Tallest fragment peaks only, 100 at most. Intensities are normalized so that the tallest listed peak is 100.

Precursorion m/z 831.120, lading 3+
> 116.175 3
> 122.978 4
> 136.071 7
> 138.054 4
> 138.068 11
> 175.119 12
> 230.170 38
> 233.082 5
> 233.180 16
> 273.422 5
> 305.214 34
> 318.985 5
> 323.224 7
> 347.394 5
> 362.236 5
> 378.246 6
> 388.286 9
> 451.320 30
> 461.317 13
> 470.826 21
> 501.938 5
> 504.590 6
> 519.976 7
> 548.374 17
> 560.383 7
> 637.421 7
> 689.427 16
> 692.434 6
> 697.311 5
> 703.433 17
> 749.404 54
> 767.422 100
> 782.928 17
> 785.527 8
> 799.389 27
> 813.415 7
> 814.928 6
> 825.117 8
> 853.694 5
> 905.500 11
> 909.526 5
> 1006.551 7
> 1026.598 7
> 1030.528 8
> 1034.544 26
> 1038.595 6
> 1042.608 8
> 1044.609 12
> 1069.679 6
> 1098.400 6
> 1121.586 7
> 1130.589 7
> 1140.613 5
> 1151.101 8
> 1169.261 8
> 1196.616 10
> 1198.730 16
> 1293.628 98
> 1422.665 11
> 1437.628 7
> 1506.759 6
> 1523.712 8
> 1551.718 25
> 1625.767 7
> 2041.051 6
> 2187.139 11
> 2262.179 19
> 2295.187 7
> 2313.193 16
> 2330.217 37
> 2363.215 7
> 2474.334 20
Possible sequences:
* [TMTpro]-RVESEESGDEEGK[TMTpro]K[TMTpro] | confident, 99%
Modifications: a TMTpro tag on the N-terminus, a TMTpro tag on K13 and a TMTpro tag on K14 | Chemical formula: C86[13C]21H178N22[15N]6O38 | Theoretical neutral mass: 2490.3383 Da | Explained intensity: 35% | Backbone bonds with an ion: 10 of 13 | Taxon: Mus musculus | Measured neutral mass: 2490.338 Da | Residues the ladder does not order: S4-E5, G8-D9, G12-K13
Explained peaks: {"1293.628": "b9+", "305.214": "tag ion", "451.320": "y1+", "1034.544": "b6+", "1551.718": "b11+", "470.826": "y3++", "1198.730": "y5+", "689.427": "b3+", "461.317": "b1+", "905.500": "b5+", "1422.665": "b10+", "825.117": "parent-H2O+++", "1523.712": "a11+", "1121.586": "b7+", "560.383": "b2+", "1006.551": "a6+", "1069.679": "y4+", "2041.051": "b13+"}

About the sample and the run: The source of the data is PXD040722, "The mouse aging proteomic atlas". The analysed material came from Mus musculus. Experimental condition: strain: C57BL/6J; genotype: wild type; mixed in run: ages 6, 15, 24 and 30 months. The sample was digested using trypsin. Data were collected on Orbitrap Fusion Lumos.